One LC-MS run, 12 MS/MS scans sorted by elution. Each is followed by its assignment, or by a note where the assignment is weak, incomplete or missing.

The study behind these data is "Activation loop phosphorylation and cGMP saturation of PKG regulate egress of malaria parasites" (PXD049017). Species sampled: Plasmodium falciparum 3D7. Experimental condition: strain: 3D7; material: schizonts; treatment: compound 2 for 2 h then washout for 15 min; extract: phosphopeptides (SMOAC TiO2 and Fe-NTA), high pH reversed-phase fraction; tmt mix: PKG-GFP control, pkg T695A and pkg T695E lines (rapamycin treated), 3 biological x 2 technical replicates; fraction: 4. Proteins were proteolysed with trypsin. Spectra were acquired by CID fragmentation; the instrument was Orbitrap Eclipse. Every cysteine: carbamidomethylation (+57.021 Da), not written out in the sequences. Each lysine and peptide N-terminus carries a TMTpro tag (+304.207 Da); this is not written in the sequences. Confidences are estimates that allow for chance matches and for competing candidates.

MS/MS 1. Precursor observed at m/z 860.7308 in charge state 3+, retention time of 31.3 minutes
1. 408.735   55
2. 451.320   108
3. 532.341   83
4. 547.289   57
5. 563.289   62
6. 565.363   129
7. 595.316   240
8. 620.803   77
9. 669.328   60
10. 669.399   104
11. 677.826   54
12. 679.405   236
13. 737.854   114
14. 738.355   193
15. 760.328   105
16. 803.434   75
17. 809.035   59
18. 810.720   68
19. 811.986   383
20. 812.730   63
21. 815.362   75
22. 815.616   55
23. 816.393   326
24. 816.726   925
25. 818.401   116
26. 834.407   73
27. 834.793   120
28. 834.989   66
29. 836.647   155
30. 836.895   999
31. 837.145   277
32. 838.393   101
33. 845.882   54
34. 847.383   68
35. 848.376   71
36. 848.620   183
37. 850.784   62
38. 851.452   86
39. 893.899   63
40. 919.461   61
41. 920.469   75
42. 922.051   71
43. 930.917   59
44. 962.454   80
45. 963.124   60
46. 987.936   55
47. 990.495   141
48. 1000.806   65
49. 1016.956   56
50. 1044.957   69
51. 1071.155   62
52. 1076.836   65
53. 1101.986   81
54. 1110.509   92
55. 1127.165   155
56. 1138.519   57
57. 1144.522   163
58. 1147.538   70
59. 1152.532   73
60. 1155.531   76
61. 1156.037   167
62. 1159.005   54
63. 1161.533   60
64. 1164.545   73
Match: EHYNAASS(+79.97)NEYNHNNK
Probability: 30%
Alternative assignments: EHYNAAS(+79.97)SNEYNHNNK - 30%; EHYNAASSNEY(+79.97)NHNNK - 30%
Too few site-determining ions to place the modification firmly.
Peak identities, assuming the first: 408.735 y4 2+, 451.320 y1, 547.289 y6 2+, 565.363 y2, 679.405 y3, 919.461 b5, 990.495 b6

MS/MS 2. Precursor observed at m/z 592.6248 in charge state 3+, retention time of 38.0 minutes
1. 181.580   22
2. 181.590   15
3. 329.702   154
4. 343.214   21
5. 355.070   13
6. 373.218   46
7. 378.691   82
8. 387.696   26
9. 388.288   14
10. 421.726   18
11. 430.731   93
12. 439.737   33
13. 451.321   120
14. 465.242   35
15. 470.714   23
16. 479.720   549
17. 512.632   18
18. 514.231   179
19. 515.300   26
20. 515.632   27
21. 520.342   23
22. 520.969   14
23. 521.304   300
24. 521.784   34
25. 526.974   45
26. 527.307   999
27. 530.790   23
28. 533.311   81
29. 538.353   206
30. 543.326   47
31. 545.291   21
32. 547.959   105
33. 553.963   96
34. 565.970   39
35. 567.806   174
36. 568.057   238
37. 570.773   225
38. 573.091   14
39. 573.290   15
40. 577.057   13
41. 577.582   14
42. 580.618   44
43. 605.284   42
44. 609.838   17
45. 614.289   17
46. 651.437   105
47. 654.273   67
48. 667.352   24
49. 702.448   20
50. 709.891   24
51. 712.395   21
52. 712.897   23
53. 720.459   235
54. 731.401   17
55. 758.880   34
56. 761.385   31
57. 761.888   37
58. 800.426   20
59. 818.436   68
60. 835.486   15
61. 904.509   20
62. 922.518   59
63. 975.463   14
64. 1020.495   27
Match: RNT(+79.97)SDS(+79.97)LSK
Probability: 99%
Formula: C55[13C]14H122N16[15N]4O29P2
Theoretical neutral mass: 1774.8513 Da
Mass error: +0.7 ppm
Residues whose order the peaks leave open: R1-T3, S4-D5
Peak identities: 329.702 b3-H3PO4 2+, 373.218 b4-H3PO4 2+, 378.691 b3 2+, 430.731 b5-H3PO4 2+, 451.321 y1, 470.714 b5-H2O 2+, 479.720 b5 2+, 514.231 b6-H3PO4 2+, 520.342 y2-H2O, 538.353 y2, 570.773 b7-H3PO4 2+, 614.289 b8-H3PO4 2+, 651.437 y3, 654.273 b8-H2O 2+, 720.459 y4-H3PO4, 800.426 y4-H2O, 818.436 y4, 835.486 y5-H3PO4, 922.518 y6-H3PO4, 1020.495 y6

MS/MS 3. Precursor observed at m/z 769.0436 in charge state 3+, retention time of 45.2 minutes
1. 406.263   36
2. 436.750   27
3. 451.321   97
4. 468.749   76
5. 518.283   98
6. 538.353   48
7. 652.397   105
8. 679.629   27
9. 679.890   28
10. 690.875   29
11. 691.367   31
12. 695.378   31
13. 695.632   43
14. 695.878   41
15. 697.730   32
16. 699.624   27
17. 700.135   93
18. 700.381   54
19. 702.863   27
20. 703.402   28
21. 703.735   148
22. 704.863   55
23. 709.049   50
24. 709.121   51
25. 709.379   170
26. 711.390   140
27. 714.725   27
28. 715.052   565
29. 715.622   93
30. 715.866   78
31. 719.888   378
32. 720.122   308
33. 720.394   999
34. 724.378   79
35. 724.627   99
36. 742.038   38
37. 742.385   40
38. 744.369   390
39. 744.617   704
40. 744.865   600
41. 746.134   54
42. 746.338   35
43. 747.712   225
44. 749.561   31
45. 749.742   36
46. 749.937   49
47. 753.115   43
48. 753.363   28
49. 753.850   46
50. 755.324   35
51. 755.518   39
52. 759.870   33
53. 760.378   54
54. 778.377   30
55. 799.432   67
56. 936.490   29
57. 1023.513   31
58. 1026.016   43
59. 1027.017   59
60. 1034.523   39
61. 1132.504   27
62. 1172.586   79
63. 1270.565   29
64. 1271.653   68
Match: NVS(+79.97)IENNDVHM(+15.99)NSK
Probability: 90%
Formula: C80[13C]14H156N23[15N]4O35PS
Theoretical neutral mass: 2304.1067 Da
Mass error: +1.0 ppm
Residues whose order the peaks leave open: N1-D8
Peak identities: 436.750 y5-CH4SO 2+, 451.321 y1, 468.749 y5 2+, 518.283 y6 2+, 538.353 y2, 652.397 y3, 704.863 b10-H3PO4 2+, 747.712 parent-CH4SO 3+, 753.850 b10 2+, 778.377 b11-H3PO4 2+, 799.432 y4, 936.490 y5, 1172.586 b8-H3PO4, 1270.565 b8, 1271.653 b9-H3PO4

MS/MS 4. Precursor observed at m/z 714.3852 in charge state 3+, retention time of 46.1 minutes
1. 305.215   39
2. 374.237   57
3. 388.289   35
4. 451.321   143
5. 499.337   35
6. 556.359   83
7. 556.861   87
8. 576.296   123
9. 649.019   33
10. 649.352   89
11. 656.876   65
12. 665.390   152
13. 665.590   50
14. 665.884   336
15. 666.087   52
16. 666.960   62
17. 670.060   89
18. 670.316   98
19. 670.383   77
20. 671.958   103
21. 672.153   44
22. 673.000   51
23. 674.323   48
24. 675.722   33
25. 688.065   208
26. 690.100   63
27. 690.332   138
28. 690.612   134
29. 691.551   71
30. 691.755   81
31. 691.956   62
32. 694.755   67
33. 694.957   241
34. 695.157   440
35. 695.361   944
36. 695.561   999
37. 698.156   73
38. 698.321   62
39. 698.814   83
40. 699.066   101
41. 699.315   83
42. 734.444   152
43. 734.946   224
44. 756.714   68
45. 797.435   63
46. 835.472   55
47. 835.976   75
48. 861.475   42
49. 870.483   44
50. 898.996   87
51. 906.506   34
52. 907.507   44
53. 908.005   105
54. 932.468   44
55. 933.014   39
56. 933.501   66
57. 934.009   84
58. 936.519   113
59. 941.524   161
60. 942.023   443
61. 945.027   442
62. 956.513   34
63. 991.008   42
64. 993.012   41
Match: S(+79.97)SDNLENNKK
Probability: 80%
Alternative assignments: SS(+79.97)DNLENNKK - 10%
Too few site-determining ions to place the modification firmly.
Peak identities, assuming the first: 305.215 intact tag, 451.321 y1, 499.337 y3 2+, 556.359 y4 2+, 556.861 y4 2+ 13C, 576.296 b3-H3PO4, 734.444 y7 2+, 734.946 y7 2+ 13C, 835.472 y9 2+, 835.976 y9 2+ 13C, 932.468 b6-H3PO4

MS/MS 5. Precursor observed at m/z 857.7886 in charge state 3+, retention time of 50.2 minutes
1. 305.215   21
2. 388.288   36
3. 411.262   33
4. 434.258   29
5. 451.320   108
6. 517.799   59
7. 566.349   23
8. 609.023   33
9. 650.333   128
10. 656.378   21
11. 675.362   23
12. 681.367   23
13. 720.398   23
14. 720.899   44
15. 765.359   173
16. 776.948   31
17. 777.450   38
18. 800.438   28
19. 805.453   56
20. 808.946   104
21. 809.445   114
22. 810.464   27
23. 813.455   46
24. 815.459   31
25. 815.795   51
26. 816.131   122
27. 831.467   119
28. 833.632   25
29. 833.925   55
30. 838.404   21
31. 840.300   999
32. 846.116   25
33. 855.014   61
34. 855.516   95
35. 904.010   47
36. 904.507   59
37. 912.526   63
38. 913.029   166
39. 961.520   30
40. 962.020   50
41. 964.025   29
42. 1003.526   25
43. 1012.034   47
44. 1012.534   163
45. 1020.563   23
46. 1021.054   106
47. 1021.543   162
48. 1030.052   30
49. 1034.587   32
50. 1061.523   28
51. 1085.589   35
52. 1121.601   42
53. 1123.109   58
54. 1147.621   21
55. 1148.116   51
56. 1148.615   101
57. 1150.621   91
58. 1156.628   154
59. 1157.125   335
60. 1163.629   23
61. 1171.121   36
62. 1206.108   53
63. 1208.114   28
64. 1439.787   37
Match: ETDDKIESGS(+79.97)VRDK
Probability: 65%
Alternative assignments: ETDDKIES(+79.97)GSVRDK - 30%
Too few site-determining ions to place the modification firmly.
Peak identities, assuming the first: 305.215 intact tag, 411.262 y4 2+, 434.258 b1, 451.320 y1, 517.799 y7-H3PO4 2+, 566.349 y2, 650.333 b3, 720.398 b7 2+, 765.359 b4, 855.014 y10-H3PO4 2+, 855.516 y10-H3PO4 2+ 13C, 904.010 y10 2+, 904.507 y10 2+ 13C, 912.526 y11-H3PO4 2+, 961.520 y11 2+, 962.020 y11 2+ 13C, 1012.034 b13-H3PO4 2+, 1020.563 y13-H3PO4 2+, 1034.587 y7-H3PO4, 1163.629 y8-H3PO4, 1439.787 b7

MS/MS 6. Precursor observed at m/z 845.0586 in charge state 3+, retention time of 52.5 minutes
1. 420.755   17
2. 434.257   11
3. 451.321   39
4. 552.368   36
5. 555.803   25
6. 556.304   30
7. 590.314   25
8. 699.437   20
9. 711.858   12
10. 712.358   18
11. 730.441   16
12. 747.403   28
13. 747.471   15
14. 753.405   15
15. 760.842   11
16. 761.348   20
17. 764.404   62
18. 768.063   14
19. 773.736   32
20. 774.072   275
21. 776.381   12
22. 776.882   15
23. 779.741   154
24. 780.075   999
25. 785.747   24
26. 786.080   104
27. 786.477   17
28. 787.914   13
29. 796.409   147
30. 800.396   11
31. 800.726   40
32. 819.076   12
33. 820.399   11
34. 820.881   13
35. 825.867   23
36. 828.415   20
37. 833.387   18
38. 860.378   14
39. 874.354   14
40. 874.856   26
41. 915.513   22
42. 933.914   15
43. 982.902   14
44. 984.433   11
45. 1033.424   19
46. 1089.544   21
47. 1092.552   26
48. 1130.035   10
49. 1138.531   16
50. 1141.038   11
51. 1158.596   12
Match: EHIRSNS(+79.97)S(+79.97)NEESFTK
Probability: 50%
Alternative assignments: EHIRS(+79.97)NSS(+79.97)NEESFTK - 40%; something else - 10%
Too few site-determining ions to place the modification firmly.
Peak identities, assuming the first: 420.755 b4 2+, 434.257 b1, 451.321 y1, 552.368 y2, 555.803 b7-H3PO4 2+, 556.304 b7-H3PO4 2+ 13C, 699.437 y3, 760.842 b10-H3PO4 2+, 761.348 b10-H3PO4 2+ 13C, 874.354 b11 2+, 874.856 b11 2+ 13C, 915.513 y5, 1033.424 b14-NH3 2+, 1158.596 y7

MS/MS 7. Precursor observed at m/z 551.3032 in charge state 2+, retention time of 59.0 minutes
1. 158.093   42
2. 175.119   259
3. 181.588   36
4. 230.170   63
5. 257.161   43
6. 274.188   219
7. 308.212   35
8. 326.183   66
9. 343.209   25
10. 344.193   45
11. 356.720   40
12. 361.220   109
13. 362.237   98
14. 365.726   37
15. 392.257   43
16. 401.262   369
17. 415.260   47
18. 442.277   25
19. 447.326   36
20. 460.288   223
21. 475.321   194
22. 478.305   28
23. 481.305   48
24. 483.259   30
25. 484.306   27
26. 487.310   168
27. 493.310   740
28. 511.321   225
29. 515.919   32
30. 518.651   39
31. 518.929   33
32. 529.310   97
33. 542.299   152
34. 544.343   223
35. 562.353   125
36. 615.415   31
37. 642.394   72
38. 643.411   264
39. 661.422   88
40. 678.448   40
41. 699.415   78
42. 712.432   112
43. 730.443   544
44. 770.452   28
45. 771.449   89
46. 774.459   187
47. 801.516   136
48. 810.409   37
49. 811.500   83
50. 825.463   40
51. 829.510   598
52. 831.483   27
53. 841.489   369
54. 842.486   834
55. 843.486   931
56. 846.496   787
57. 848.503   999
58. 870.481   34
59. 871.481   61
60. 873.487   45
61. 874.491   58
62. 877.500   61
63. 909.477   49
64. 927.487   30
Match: GIS(+79.97)VSVR
Probability: 90%
Alternative assignments: GISVS(+79.97)VR - 10%
Too few site-determining ions to place the modification firmly.
Formula: C38[13C]7H82N11[15N]2O16P
Theoretical neutral mass: 1100.5916 Da
Mass error: +0.3 ppm
Residues whose order the peaks leave open: none
Peak identities, assuming the first: 158.093 y1-NH3, 175.119 y1, 257.161 y2-NH3, 274.188 y2, 343.209 y3-H2O, 344.193 y3-NH3, 361.220 y3, 362.237 b1, 442.277 y4-H2O, 447.326 a2, 460.288 y4, 475.321 b2, 529.310 y5-H3PO4, 542.299 parent-H2O 2+, 544.343 b3-H3PO4, 642.394 y6-H3PO4, 643.411 b4-H3PO4, 730.443 b5-H3PO4, 810.409 b5-H2O, 829.510 b6-H3PO4, 909.477 b6-H2O, 927.487 b6

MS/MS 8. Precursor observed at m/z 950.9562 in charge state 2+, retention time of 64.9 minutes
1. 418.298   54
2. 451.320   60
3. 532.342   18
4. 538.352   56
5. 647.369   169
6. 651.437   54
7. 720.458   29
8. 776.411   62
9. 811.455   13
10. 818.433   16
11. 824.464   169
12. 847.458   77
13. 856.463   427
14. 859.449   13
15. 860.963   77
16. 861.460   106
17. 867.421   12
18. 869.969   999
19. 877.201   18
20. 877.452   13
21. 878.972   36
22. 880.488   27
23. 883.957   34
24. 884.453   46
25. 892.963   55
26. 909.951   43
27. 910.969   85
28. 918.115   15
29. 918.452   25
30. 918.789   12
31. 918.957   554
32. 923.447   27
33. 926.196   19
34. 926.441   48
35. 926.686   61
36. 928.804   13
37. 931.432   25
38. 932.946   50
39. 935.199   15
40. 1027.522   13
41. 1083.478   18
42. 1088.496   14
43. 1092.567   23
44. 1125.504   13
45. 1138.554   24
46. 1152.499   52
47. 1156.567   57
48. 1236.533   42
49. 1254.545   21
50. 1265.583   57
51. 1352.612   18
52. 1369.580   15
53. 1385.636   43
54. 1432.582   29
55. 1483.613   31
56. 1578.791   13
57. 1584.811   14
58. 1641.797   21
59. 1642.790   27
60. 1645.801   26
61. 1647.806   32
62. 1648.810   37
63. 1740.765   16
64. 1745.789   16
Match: INDEM(+15.99)CS(+79.97)LSK
Probability: 99%
Formula: C63[13C]14H132N15[15N]4O29PS2
Theoretical neutral mass: 1899.8968 Da
Mass error: +0.5 ppm
Residues whose order the peaks leave open: none
Peak identities: 418.298 b1, 451.320 y1, 532.342 b2, 538.352 y2, 647.369 b3, 651.437 y3, 720.458 y4-H3PO4, 776.411 b4, 818.433 y4, 859.449 b5-CH4SO, 880.488 y5-H3PO4, 918.957 parent-CH4SO 2+, 923.447 b5, 1027.522 y6-H3PO4, 1083.478 b6, 1125.504 y6, 1152.499 b7-H3PO4, 1156.567 y7-H3PO4, 1236.533 y7-H2O, 1254.545 y7, 1265.583 b8-H3PO4, 1352.612 b9-H3PO4, 1369.580 y8, 1385.636 y9-H3PO4, 1432.582 b9-H2O, 1483.613 y9

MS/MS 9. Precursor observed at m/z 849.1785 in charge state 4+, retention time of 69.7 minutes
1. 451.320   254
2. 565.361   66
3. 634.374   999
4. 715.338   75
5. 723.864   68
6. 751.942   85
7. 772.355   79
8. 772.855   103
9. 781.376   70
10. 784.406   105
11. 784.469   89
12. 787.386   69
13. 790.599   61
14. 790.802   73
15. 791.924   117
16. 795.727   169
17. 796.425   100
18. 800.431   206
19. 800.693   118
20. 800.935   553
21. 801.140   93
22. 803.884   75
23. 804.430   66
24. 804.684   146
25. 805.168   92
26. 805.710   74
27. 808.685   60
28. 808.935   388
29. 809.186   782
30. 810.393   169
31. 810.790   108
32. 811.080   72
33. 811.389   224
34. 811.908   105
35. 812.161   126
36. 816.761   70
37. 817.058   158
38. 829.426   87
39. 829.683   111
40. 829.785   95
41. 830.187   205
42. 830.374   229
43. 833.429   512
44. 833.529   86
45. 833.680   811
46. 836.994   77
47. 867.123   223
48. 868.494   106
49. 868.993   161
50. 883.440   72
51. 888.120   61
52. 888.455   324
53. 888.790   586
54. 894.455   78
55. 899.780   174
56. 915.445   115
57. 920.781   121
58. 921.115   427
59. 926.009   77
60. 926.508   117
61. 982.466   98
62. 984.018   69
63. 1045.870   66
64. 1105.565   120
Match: ITDIRS(+79.97)DNEDDSTSTM(+15.99)ESIKK
Probability: 55%
Alternative assignments: something else - 45%
Peak identities: 451.320 y1, 634.374 b3, 772.355 b10 2+, 772.855 b10 2+ 13C, 868.494 y10 2+, 868.993 y10 2+ 13C, 920.781 y18 3+, 926.009 y11 2+, 926.508 y11 2+ 13C

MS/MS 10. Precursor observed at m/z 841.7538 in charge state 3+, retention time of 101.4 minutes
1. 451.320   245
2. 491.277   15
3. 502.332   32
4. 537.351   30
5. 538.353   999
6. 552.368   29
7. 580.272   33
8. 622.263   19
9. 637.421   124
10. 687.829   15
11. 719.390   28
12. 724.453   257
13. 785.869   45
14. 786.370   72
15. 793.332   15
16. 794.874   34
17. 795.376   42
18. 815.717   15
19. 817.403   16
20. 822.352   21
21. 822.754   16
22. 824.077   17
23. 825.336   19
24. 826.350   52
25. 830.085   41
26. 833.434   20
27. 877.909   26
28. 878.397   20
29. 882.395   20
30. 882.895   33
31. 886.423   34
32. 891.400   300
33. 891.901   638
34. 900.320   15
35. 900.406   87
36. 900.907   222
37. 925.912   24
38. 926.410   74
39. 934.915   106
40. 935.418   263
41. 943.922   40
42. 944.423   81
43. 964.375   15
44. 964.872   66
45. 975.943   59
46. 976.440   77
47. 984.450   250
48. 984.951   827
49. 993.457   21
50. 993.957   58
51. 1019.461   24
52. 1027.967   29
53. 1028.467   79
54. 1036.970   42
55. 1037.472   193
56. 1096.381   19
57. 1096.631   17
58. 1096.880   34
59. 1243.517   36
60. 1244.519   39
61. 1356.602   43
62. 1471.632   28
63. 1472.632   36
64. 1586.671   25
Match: ADDLNS(+79.97)NELDNTLSVSK
Probability: 99%
Formula: C90[13C]14H174N23[15N]4O42P
Theoretical neutral mass: 2522.2398 Da
Mass error: -0.1 ppm
Residues whose order the peaks leave open: A1-D2, D3-L4, S6-E8, N11-L13
Peak identities: 451.320 y1, 491.277 b2, 538.353 y2, 637.421 y3, 719.390 b4, 724.453 y4, 833.434 b5, 1243.517 b8, 1244.519 b8 13C, 1356.602 b9, 1471.632 b10, 1472.632 b10 13C

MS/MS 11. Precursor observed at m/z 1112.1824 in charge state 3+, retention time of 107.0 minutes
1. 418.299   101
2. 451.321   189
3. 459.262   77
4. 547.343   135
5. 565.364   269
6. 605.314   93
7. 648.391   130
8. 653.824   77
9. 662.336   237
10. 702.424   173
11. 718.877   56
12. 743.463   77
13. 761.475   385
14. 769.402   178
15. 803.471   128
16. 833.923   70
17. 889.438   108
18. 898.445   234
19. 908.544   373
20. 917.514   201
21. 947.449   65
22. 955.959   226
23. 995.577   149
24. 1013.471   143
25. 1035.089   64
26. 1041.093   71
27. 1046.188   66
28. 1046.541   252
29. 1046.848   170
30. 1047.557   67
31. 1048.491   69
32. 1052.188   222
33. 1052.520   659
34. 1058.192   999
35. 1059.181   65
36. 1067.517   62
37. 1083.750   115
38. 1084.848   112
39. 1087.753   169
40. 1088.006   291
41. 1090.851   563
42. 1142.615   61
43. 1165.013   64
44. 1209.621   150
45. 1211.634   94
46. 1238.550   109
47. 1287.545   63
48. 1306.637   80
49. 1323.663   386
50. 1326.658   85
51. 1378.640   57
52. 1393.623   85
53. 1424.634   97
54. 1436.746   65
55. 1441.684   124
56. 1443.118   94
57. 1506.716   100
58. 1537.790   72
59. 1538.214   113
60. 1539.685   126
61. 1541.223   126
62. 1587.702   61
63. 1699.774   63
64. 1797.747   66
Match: IETIFSM(+15.99)S(+79.97)DDEETINYENTHNK
Probability: 99%
Formula: C127[13C]14H219N30[15N]4O54PS
Theoretical neutral mass: 3333.5245 Da
Mass error: +0.3 ppm
Residues whose order the peaks leave open: Y16-E17
Peak identities: 418.299 b1, 451.321 y1, 459.262 y5 2+, 547.343 b2, 565.364 y2, 605.314 y7 2+, 648.391 b3, 653.824 y8-NH3 2+, 662.336 y8 2+, 702.424 y3, 718.877 y9 2+, 743.463 b4-H2O, 761.475 b4, 769.402 y10 2+, 803.471 y4, 833.923 y11 2+, 889.438 y12-H2O 2+, 898.445 y12 2+, 908.544 b5, 917.514 y5, 947.449 y13-NH3 2+, 955.959 y13 2+, 995.577 b6, 1013.471 y14 2+, 1090.851 parent-CH4SO 3+, 1142.615 b7, 1165.013 y17-H3PO4 2+, 1209.621 y7, 1211.634 b8-H3PO4, 1238.550 y18-H3PO4 2+, 1287.545 y18 2+, 1306.637 y8-NH3, 1323.663 y8, 1326.658 b9-H3PO4, 1393.623 b21-H3PO4 2+, 1424.634 b9, 1436.746 y9, 1441.684 b10-H3PO4, 1537.790 y10, 1699.774 b12-H3PO4, 1797.747 b12

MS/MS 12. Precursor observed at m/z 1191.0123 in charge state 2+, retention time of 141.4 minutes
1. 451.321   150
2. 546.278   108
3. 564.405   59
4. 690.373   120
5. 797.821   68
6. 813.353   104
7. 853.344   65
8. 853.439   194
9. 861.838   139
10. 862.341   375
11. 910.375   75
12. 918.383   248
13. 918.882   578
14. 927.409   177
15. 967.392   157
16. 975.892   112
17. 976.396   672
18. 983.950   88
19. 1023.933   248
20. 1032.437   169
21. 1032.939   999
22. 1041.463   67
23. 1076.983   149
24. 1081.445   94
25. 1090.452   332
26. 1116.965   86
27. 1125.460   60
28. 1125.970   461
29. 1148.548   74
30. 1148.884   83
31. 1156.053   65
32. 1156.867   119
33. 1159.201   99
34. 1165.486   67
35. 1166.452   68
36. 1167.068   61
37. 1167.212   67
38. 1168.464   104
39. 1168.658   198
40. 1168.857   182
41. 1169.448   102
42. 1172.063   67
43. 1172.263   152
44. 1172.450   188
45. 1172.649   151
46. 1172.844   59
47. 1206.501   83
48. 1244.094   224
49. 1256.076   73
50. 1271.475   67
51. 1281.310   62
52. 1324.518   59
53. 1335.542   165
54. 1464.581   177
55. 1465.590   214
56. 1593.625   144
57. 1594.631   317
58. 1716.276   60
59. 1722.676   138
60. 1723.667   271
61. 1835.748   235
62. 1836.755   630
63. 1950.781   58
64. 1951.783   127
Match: DGNVY(+79.97)TGDEEEEIDIDAI
Probability: 75%
Alternative assignments: DGNVYT(+79.97)GDEEEEIDIDAI - 15%
Too few site-determining ions to place the modification firmly.
Peak identities, assuming the first: 546.278 y5, 690.373 b4, 1206.501 b8, 1335.542 b9, 1464.581 b10, 1465.590 b10 13C, 1593.625 b11, 1722.676 b12, 1723.667 b12 13C, 1835.748 b13, 1950.781 b14, 1951.783 b14 13C